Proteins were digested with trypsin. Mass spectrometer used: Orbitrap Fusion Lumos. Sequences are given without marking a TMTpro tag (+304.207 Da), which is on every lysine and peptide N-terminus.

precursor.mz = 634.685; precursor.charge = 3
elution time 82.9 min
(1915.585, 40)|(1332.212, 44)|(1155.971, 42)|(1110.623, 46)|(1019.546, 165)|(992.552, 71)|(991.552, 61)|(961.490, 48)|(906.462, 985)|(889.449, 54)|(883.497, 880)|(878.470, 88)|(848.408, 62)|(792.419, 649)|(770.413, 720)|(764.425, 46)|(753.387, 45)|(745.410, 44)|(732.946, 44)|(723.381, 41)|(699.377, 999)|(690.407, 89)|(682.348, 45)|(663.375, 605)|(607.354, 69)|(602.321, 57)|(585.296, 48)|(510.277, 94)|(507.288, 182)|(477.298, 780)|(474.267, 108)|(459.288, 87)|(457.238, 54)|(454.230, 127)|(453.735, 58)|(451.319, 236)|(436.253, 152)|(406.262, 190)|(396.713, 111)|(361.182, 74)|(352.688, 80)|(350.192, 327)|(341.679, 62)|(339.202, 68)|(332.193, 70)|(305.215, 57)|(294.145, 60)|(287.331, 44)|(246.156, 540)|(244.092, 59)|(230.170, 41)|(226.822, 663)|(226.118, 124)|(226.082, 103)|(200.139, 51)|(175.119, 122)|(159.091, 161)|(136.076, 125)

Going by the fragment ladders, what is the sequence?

A neutral mass of 1901.033 Da follows from the precursor at m/z 634.685 with charge 3+.

y ions in order from the C-terminus, measured from water plus a proton (19.018):
y1 175.119: +156.101 = R
y2 246.156: +71.037 = A
y3 361.182: +115.026 = D
y4 474.267: +113.085 = L/I
y5 602.321: +128.054 = Q
y6 699.377: +97.056 = P
y7 770.413: +71.036 = A
y8 883.497: +113.084 = L/I
y10 1110.623: +227.126 = possibly A + R, or L/I + N, or Q + V
The last y ion falls 791.42 short of MH+, which corresponds to a gap, left open

In the b series, reading runs from the N-terminus and begins at a proton (1.007):
b1 406.262: +405.255 = T with the terminal +304.21
b2 477.298: +71.036 = A
b3 663.375: +186.077 = W
b4 792.419: +129.044 = E
b5 906.462: +114.043 = N
b6 1019.546: +113.084 = L/I

The peptide TAWENIIAPQLDAR is the match, with a theoretical mass of 1901.033 Da. The steps do not tell L from I, so the letters chosen there are not shown by the ladders.

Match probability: 0.99
Annotated peaks:
699.377  y6
906.462  b5
883.497  y8
477.298  b2
770.413  y7
792.419  b4
663.375  b3
246.156  y2
350.192  y6(2+)
406.262  b1
1019.546  b6
159.091  imm. W
454.230  int PQLD
226.118  int PQ
175.119  y1
474.267  y4
226.082  int EN-H2O
878.470  a5
459.288  b2-H2O
361.182  y3
992.552  a6 isotope
339.202  int PQL
341.679  y6-NH3(2+)
991.552  a6
244.092  int EN
305.215  tag ion
602.321  y5
457.238  y4-NH3
585.296  y5-NH3
1110.623  y10
764.425  a4
753.387  y7-NH3
682.348  y6-NH3